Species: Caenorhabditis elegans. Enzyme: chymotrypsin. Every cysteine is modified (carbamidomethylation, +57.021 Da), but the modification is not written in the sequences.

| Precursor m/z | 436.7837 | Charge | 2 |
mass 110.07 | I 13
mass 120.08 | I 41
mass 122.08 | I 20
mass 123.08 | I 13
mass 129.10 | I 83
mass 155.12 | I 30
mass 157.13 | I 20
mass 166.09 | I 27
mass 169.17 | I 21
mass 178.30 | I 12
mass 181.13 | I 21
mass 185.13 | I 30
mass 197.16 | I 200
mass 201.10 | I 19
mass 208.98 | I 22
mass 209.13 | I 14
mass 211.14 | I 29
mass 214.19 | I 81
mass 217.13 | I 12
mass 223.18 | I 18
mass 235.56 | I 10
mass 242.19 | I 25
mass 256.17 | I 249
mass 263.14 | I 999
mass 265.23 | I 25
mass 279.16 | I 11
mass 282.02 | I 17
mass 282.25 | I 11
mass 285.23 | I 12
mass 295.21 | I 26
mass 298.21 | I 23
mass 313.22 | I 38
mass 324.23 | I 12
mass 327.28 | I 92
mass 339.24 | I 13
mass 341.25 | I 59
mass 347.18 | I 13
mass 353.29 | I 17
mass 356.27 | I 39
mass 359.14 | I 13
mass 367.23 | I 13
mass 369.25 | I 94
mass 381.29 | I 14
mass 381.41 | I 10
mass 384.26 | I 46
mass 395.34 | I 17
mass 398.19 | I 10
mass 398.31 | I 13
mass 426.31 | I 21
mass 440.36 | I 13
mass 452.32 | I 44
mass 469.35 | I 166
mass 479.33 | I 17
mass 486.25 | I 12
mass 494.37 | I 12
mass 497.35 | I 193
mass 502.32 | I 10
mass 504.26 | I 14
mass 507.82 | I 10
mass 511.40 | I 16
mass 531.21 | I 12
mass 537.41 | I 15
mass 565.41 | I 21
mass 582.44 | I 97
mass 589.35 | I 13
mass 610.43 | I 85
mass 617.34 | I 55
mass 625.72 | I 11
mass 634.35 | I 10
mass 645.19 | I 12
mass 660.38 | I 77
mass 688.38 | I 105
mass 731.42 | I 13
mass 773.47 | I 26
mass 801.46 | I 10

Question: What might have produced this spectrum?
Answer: KIAALIPF
Assignment confidence: 99%

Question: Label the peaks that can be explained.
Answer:
263.14 → y2
256.17 → internal IAA
497.35 → b5
469.35 → a5
582.44 → a6
369.25 → internal IAAL
610.43 → b6
214.19 → a2
384.26 → b4
120.08 → imm. F
356.27 → a4
313.22 → b3
185.13 → internal IA
211.14 → internal IP
166.09 → y1
295.21 → b3-H2O
242.19 → b2
298.21 → internal ALI
157.13 → internal IA-CO
479.33 → b5-H2O
367.23 → b4-NH3
285.23 → a3
324.23 → internal LIP

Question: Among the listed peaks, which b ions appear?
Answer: b2, b3, b4, b5 and b6.

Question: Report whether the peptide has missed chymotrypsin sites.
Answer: After L5; 1 in total.

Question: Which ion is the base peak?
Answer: m/z 263.14 is assigned as y2, that is, the last 2 residues (PF), charge 1+.

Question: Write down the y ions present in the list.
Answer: y1 and y2.